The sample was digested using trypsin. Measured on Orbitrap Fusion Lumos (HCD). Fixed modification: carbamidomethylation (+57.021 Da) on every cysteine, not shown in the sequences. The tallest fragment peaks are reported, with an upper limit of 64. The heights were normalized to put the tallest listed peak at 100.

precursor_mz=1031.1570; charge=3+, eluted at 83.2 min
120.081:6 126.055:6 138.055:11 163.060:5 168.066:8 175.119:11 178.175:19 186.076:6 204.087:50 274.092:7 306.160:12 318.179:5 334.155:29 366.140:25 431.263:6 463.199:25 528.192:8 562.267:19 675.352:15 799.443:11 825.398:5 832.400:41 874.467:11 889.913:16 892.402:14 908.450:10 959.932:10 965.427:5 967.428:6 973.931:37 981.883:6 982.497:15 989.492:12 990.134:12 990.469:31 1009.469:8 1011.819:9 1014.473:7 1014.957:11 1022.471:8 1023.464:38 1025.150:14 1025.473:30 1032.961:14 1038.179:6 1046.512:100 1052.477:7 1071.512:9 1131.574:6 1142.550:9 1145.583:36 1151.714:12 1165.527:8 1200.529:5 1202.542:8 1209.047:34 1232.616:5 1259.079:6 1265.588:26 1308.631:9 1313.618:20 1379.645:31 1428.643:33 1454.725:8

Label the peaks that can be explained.
120.081: immonium F
175.119: y(1)
306.160: a(2)
318.179: y(2)
334.155: b(2)
431.263: y(3)
463.199: b(3)
562.267: b(4)
675.352: b(5)
832.400: y(15)++
874.467: y(7)
889.913: y(16)++
892.402: b(16)++
965.427: b(17)-NH3++
973.931: b(17)++
989.492: y(8)
1014.957: b(18)-NH3++
1023.464: b(18)++
1025.150: p-H2O+++
1025.473: p-NH3+++
1046.512: y(9)
1145.583: y(10)
1165.527: y(21)++
1200.529: b(10)
1209.047: y(22)++
1265.588: y(23)++
1313.618: b(11)
1379.645: y(25)++
1428.643: b(12)

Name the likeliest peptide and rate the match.
FWEVISDEHGIDPSGNYVGDSDLQLE[Methyl]R 90%